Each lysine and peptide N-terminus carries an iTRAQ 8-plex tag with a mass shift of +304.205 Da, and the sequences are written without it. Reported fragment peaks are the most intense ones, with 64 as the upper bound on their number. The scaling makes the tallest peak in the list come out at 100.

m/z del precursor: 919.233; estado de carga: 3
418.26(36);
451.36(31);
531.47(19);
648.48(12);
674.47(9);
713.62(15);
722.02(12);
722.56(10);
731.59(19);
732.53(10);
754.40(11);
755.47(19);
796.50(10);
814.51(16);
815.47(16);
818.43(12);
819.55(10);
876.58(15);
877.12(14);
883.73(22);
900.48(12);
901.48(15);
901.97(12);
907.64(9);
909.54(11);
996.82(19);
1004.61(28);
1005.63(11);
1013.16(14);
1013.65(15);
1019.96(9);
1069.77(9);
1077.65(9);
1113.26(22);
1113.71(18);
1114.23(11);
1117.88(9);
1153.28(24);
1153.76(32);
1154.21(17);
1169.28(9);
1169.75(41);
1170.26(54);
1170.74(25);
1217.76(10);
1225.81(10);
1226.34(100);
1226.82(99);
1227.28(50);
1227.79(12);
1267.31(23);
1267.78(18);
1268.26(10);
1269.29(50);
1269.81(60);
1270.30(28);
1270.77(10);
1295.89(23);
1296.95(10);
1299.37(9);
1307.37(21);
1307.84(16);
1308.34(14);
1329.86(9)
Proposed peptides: {"ILSISADIETIGEILKK": 0.99}
Modifications: only the fixed ones; Formula: C104[13C]21H219N28[15N]3O36; Bond coverage: 12 of 16; Observed mass: 2754.677 Da; Residues the ladder does not order: S5-D7, G12-I14
Ions assigned: {"y1+ +K": 451.36, "y2+ +K": 883.73, "y3+ +L": 996.82, "y6+ +GEI": 1295.89, "y6++": 648.48, "y8++ +TI": 755.47, "y10++ +IE": 876.58, "y13++ +SAD": 1013.16, "y14++ +I": 1069.77, "y15++ +S": 1113.26, "y16++ +L": 1169.75, "b1+ +I": 418.26, "b2+ +L": 531.47, "b4+ +SI": 731.59, "b7+ +SAD": 1004.61, "b8+ +I": 1117.88, "b10++ +ET": 674.47, "b16++": 1153.28, "b10-H2O+": 1329.86, "b11-H2O++": 722.02, "b4-H2O+ or y14+++": 713.62, "b4+ iso1": 732.53, "b7+ iso1": 1005.63, "y6+ iso1": 1296.95}

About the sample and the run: The material is from Rattus norvegicus. The sample: strain: Sprague Dawley; material: primary neonatal cardiomyocytes; treatment: anti-Flag immunoprecipitation; medium: DMEM/F12 with 10% fetal bovine serum; mixed conditions: 3 Flag-MEF2A transfected and 3 non-transfected control IPs. The peptides come from proteins digested with trypsin. Instrument: Orbitrap Fusion; fragmentation: CID. Fragment tolerance: 0.5 m/z.